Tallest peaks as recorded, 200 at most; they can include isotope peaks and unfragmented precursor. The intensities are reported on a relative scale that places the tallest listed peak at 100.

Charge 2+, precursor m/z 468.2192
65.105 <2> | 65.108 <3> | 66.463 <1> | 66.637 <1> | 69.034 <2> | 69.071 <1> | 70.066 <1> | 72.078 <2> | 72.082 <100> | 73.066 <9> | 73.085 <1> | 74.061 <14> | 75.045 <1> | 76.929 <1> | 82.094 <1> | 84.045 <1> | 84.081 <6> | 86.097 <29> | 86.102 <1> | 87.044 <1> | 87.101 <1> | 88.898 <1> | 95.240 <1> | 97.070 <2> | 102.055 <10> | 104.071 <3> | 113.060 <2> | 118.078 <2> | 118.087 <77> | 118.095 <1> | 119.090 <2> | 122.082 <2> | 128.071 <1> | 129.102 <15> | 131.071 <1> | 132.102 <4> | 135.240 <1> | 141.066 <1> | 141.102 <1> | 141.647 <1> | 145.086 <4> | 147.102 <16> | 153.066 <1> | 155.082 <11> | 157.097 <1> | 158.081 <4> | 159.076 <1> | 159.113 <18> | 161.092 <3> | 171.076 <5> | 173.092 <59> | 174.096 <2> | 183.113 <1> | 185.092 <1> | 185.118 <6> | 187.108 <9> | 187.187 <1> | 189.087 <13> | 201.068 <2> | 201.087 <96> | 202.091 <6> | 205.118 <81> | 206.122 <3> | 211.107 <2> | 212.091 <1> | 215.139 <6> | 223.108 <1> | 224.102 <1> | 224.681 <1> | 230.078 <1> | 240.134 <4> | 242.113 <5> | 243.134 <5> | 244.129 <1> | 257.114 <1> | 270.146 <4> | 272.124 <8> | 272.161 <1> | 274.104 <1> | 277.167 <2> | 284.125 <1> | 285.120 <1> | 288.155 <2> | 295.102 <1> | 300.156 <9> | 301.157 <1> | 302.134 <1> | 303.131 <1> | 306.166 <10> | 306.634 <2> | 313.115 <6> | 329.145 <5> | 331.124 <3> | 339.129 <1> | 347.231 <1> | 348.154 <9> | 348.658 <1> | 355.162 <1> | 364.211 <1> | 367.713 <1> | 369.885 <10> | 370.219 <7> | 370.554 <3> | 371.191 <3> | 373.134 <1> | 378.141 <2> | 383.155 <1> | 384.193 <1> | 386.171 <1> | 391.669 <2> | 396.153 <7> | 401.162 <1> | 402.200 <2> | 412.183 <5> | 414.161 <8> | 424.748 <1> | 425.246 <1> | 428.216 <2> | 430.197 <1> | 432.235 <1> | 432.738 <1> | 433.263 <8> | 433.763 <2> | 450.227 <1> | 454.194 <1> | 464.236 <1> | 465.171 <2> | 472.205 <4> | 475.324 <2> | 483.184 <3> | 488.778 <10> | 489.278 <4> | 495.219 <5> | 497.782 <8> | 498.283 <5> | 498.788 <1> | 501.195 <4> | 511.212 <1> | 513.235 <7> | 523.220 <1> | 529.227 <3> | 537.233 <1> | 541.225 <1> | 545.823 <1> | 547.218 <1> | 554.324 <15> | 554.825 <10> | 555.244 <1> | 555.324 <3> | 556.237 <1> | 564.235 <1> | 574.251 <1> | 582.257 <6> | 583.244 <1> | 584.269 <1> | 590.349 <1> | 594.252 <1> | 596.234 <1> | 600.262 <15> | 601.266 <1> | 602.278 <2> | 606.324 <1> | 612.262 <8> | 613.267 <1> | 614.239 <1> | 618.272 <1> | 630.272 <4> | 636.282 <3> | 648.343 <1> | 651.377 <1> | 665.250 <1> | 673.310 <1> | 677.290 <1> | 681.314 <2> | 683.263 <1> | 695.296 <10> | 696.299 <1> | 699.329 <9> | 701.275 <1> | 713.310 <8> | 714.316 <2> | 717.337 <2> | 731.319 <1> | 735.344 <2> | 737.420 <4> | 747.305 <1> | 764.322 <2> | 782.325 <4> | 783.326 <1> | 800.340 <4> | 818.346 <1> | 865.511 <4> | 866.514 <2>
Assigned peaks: y1 = 118.087; y2 = 205.118; y3 = 306.166; y5 = 464.236; y7 = 636.282; b2 = 201.087; b3 = 300.156; b5 = 472.205; b6 = 529.227; b7 = 630.272; b8 = 731.319; b9 = 818.346; y2-H2O = 187.108; y3-H2O = 288.155; y7-H2O = 618.272; y8-H2O = 717.337; b5-H2O = 454.194; b6-H2O = 511.212; b7-H2O = 612.262; b8-H2O = 713.310; b9-H2O = 800.340; a2 = 173.092; a3 = 272.161; a7 = 602.278; internal VG-CO = 129.102; internal GT-H2O = 141.066; internal VG = 157.097; internal GT = 159.076; internal TS-CO = 161.092; internal TS-H2O = 171.076; internal TS = 189.087; internal GDG = 230.078; internal VGD = 272.124; internal DGT = 274.104; internal VGDG = 329.145; internal GDGT = 331.124; imm(V) = 72.082; imm(T) = 74.061; imm(E-H2O) = 84.045; imm(E) = 102.055; imm(V) isotope = 73.085; y1 isotope = 119.090; a2 isotope = 174.096; b2 isotope = 202.091; y2 isotope = 206.122; b3 isotope = 301.157; b7-H2O isotope = 613.267; b8-H2O isotope = 714.316
Leading candidate: AEVGDGTTSV [99%]
Formula: C37H62N10O18
Calculated monoisotopic mass: 934.4244 Da
Precursor mass error: -0.5 ppm
Source protein: T-complex protein 1 subunit eta (CCT7, Q99832)
Precursor neutral mass: 934.424 Da
Order not fixed by the main ion series: A1-E2, G4-D5

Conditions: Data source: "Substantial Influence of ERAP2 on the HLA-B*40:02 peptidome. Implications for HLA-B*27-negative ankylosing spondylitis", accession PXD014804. The sample was obtained from Homo sapiens. Enzyme field: none; sample not digested. Data were collected with HCD fragmentation on Q Exactive.